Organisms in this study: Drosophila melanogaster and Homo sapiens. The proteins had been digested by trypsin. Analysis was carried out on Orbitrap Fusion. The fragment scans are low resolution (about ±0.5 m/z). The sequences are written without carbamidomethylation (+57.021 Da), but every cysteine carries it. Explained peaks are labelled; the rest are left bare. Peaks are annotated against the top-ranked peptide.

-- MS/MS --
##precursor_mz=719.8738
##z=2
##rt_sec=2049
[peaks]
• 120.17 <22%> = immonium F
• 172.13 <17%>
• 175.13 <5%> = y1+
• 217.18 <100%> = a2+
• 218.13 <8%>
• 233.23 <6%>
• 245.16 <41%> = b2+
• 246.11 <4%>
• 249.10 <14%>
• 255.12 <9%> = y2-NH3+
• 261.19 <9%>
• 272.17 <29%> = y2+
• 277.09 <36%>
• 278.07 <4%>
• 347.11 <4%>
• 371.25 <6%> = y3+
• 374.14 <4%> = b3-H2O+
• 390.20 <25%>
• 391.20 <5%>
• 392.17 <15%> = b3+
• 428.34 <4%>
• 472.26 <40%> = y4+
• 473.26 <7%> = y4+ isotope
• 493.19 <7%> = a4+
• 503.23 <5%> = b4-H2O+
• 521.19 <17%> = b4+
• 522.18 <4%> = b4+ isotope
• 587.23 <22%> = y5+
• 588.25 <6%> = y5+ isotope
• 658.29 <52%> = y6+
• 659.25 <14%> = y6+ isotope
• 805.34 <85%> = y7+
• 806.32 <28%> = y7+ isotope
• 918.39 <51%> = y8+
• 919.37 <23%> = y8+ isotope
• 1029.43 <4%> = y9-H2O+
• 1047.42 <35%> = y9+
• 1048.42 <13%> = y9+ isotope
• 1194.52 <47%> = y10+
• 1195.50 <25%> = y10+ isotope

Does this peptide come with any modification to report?
No, nothing to report.

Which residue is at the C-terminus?
R = arginine.

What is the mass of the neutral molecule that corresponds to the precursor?
A neutral mass of 1437.733 Da follows from (m/z − 1.00728) × 2.

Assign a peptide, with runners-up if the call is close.
MIFELFADTVPR (99%)

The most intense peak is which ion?
What appears at m/z 217.18 is a2+, namely the first 2 residues (MI), charge 1+, minus CO.

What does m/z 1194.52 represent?
The ion observed at m/z 1194.52 is y10+. It represents the last 10 residues (FELFADTVPR), charge 1+.

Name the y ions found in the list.
y1, y2, y3, y4, y5, y6, y7, y8, y9 and y10.